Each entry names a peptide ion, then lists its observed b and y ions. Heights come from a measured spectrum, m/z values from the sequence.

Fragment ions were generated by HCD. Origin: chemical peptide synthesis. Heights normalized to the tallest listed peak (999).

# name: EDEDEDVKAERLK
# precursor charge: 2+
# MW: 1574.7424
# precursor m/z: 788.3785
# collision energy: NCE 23
     peak_mz    rel. int.          Ion
    666.3437          999        y11++
    843.5411          460           y7
    733.2159          340           b6
    744.4727          320           y6
    616.3777          310           y5
    715.3257          310        b12++
    723.8572          280        y12++
    544.3090          260         y9++
    601.8224          180        y10++
    416.2980          150           y3
    832.2843          150           b7
    958.5680          120           y8
    489.1464          110           b4
   1087.6106          100           y9
    658.7837           90        b11++
   1160.4590           90          b10
    245.0768           70           b2
    545.3406           70           y4
    618.1890           60           b5
    374.1194           50           b3
    422.2742           50         y7++
    260.1969           40           y2

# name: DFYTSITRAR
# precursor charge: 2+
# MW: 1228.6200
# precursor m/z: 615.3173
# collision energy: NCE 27
     peak_mz    rel. int.          Ion
    557.8038          999         y9++
    175.1190           90           y1
    263.1026           90           b2
    484.2696           90         y8++
    426.1660           40           b3
    703.4210           30           y6
    804.4686           30           y7
   1055.5156           30           b9
    246.1561           20           y2
    402.7379           20         y7++
    503.3049           20           y4
    527.2136           20           b4
    352.2141           10         y6++
    967.5320           10           y8
    984.4785           10           b8